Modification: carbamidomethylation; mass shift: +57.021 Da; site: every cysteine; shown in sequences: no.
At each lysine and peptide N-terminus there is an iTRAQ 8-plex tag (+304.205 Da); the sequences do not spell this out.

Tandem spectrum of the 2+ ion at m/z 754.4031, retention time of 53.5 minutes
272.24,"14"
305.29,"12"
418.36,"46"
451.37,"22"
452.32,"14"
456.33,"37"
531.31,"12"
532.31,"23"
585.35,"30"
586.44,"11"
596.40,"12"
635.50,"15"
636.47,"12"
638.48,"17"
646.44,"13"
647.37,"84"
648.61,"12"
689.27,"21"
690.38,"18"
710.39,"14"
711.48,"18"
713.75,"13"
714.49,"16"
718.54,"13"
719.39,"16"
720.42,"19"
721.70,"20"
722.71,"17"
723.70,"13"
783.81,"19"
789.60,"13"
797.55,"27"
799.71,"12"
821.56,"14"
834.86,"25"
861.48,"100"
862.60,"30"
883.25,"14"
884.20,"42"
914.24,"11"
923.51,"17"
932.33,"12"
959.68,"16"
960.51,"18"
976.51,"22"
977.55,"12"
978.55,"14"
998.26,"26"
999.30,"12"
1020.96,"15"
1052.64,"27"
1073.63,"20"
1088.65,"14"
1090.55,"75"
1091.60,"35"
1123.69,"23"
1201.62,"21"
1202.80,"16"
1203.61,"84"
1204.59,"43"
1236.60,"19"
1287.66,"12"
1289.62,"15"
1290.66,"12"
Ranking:
- INDFEEAIPR: confident
Modifications: only the fixed ones; Molecular formula: C60[13C]7H106N17[15N]O21; Theoretical neutral mass: 1506.7985 Da; Matched intensity: 42%; Bonds covered: 8 of 9; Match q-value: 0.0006; Protein: Protein wntless homolog (Wls, Q6P689); Residues: 74-83; Residues whose order the peaks leave open: P9-R10
Explained peaks: 861.48: y7; 647.37: b3; 1090.55: y9; 418.36: b1; 456.33: y4; 1091.60: y9 13C; 862.60: y7 13C; 585.35: y5; 1052.64: b6; 1123.69: b7; 532.31: b2; 976.51: y8; 1236.60: b8; 923.51: b5; 714.49: y6; 272.24: y2; 977.55: y8 13C; 586.44: y5 13C

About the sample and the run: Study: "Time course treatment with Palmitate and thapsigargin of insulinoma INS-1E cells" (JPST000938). The sample was prepared from Rattus rattus. The enzyme used for digestion was trypsin. Acquired on LTQ Orbitrap Velos with CID. MS2 resolution: low (0.5 m/z tolerance).